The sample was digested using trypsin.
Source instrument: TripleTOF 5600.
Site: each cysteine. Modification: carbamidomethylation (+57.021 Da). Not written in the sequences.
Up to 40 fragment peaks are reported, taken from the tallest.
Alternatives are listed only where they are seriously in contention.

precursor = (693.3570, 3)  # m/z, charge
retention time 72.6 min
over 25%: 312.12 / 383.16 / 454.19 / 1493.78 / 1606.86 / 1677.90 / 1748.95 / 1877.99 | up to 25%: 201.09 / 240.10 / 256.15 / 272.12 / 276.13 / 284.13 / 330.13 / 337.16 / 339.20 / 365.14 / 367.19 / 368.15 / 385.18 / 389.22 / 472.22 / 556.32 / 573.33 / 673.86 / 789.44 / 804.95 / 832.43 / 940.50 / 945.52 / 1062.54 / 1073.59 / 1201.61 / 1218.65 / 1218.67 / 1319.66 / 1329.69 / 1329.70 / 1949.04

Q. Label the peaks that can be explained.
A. 1218.67 y9 | 673.86 y10++ | 1493.78 y11 | 1606.86 y12 | 1677.90 y13 | 1748.95 y14 | 1877.99 y15 | 1949.04 y16 | 201.09 b2 | 330.13 b3 | 556.32 y4-NH3 | 832.43 y6-NH3 | 945.52 y7-NH3 | 1073.59 y8-NH3 | 1201.61 y9-NH3 | 1329.69 y10-NH3 | 312.12 b3-H2O | 383.16 b4-H2O | 454.19 b5-H2O | 272.12 int AEA | 276.13 int FQ | 389.22 int IFQ

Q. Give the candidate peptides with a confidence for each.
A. EAEAAIFQQQLFEELRR (confidence 99%)

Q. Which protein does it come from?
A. Pyruvate kinase (LOC110536519, A0A8K9XNY5), residues 391 to 407 (shared; other genes: 10).

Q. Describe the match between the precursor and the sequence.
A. Using the theoretical m/z of 693.3604, one obtains an error of -4.8 ppm.